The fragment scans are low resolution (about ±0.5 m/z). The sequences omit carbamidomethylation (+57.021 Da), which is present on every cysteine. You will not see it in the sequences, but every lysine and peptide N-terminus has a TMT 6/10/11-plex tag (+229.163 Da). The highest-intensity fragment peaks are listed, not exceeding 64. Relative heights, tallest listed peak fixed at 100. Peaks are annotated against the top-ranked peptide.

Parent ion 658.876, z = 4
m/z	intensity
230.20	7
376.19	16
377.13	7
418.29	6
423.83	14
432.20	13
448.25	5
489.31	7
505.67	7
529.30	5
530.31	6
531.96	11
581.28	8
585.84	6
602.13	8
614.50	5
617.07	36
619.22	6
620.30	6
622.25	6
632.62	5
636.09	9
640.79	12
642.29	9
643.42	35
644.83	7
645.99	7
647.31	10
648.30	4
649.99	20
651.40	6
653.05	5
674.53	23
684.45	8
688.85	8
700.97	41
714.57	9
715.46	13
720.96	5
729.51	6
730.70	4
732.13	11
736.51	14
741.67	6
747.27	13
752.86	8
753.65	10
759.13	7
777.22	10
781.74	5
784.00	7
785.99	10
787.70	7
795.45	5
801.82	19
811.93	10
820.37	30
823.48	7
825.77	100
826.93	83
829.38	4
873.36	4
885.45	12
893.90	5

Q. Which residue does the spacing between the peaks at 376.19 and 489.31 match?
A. The step is 113.12; leucine or isoleucine (L/I) has residue mass 113.08 and matches it.

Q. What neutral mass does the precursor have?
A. (m/z − 1.00728) × 4 = 2631.475 Da.

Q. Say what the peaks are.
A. 376.19 y1 +K, 489.31 y2 +L, 531.96 y5^2+ +SEK, 617.07 y7^2+ +AV, 674.53 y8^2+ +D, 732.13 y9^2+ +D, 811.93 y10^2+ +C, 432.20 b3^2+ +FKE, 643.42 b6^2+ +FCD, 700.97 b7^2+ +D, 736.51 b8^2+ +A, 785.99 b9^2+ +V, 893.90 b11^2+ +SE, 715.46 b12^3+ +K, 820.37 b10-18^2+

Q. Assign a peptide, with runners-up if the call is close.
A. FKEFCDDAVSEKLK
Confidence: almost certain

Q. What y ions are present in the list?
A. y1, y2, y5, y7, y8, y9 and y10.

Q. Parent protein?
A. Cullin-8 (RTT101, P47050), residues 371 to 384.

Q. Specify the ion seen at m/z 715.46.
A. The peak at m/z 715.46 is assigned to b12^3+, which represents the first 12 residues (FKEFCDDAVSEK), charge 3+.

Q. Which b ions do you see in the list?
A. b3, b6, b7, b8, b9, b11 and b12.